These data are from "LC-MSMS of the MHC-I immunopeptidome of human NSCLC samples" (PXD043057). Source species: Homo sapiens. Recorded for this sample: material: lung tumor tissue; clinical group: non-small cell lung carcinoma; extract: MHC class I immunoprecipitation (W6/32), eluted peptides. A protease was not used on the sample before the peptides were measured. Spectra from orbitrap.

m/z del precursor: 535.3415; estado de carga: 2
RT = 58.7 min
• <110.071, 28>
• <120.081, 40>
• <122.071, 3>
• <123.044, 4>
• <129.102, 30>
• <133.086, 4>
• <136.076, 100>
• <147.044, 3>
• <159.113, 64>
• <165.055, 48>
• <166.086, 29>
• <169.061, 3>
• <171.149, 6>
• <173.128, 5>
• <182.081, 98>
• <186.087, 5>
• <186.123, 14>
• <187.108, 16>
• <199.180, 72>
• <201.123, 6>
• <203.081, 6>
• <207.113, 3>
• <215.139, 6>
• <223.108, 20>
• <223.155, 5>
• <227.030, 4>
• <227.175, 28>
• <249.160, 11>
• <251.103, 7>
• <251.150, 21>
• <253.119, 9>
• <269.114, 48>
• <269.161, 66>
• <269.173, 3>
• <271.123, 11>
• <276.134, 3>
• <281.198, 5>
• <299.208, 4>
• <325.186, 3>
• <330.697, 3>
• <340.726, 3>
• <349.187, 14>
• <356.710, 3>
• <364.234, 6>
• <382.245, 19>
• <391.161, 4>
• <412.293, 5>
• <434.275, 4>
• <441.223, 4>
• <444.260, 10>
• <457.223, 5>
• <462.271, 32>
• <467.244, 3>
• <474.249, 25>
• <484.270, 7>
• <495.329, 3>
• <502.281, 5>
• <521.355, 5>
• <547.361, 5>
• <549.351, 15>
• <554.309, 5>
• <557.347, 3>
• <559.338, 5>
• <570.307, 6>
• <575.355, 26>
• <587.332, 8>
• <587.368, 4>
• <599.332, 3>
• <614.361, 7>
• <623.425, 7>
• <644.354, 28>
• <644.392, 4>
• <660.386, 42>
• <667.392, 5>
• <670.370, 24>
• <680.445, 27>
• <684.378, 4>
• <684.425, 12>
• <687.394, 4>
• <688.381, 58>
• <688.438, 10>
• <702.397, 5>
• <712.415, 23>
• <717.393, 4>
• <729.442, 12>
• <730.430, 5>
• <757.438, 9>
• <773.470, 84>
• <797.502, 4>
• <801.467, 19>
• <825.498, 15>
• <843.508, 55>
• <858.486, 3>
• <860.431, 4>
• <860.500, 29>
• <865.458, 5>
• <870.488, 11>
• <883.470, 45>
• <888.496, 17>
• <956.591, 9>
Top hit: ILYGKIIHL, confident
Modifications: none
Molecular formula: C53H88N12O11
Calculated monoisotopic mass: 1068.6696 Da
Error: -1.0 ppm
From protein: Chromosome transmission fidelity protein 8 homolog (CHTF8, P0CG13)
Position in protein: 58-66
Precursor neutral mass: 1068.668 Da
Annotation: 110.071 [immonium H], 136.076 [immonium Y], 199.180 [a2], 227.175 [b2], 251.150 [y2-H2O], 269.161 [y2], 299.208 [internal GKI], 340.726 [y6 2+], 349.187 [internal YGK], 364.234 [y3-H2O], 382.245 [y3], 412.293 [internal GKII], 462.271 [internal LYGK], 495.329 [y4], 547.361 [a5], 557.347 [b5-H2O], 575.355 [b5], 623.425 [y5], 680.445 [y6], 688.438 [b6], 843.508 [y7], 956.591 [y8]